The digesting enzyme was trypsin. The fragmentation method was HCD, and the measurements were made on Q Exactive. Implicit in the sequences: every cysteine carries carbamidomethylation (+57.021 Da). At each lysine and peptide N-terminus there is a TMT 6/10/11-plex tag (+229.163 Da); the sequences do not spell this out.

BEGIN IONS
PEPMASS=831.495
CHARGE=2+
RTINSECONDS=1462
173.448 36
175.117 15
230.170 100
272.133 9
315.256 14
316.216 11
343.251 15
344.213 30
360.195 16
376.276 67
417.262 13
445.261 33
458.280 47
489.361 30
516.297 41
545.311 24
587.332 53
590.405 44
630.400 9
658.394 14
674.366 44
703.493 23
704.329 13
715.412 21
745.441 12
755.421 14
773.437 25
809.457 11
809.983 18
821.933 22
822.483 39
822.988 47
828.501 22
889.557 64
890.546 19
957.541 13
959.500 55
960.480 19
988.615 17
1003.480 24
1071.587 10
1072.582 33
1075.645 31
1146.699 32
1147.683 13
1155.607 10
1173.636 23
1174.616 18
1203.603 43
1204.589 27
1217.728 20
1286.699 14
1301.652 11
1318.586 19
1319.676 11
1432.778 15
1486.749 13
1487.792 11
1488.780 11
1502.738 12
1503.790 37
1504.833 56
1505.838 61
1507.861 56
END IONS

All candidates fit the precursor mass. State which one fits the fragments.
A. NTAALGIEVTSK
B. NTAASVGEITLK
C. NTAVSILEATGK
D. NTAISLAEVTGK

Selected: B, NTAASVGEITLK. Ion types: b and y; matched: 9 for A, 19 for B, 7 for C and 7 for D.

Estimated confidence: near certain
Peak assignments: y1 at 376.28, y2 at 489.36, y3 at 590.41, y4 at 703.49, y6 at 889.56, y7 at 988.62, y8 at 1075.65, y9 at 1146.70, y10 at 1217.73, b1 at 344.21, b2 at 445.26, b3 at 516.30, b4 at 587.33, b5 at 674.37, b6 at 773.44, b8 at 959.50, b9 at 1072.58, b10 at 1173.64, b11 at 1286.70, b6-H2O at 755.42, b10-H2O at 1155.61, a1 at 316.22, a2 at 417.26, a6 at 745.44, precursor-H2O^2+ at 822.48, precursor-NH3^2+ at 822.99, tag ion at 230.17
Looks chimeric with: LDSIGLENTEANR, 2+, precursor 830.94. Ions: y1 at 175.12, b2 at 458.28, b3 at 545.31, b4 at 658.39, y6 at 704.33, b6 at 828.50, b7 at 957.54, y9 at 1003.48, b8 at 1071.59, y11 at 1203.60, b12 at 1486.75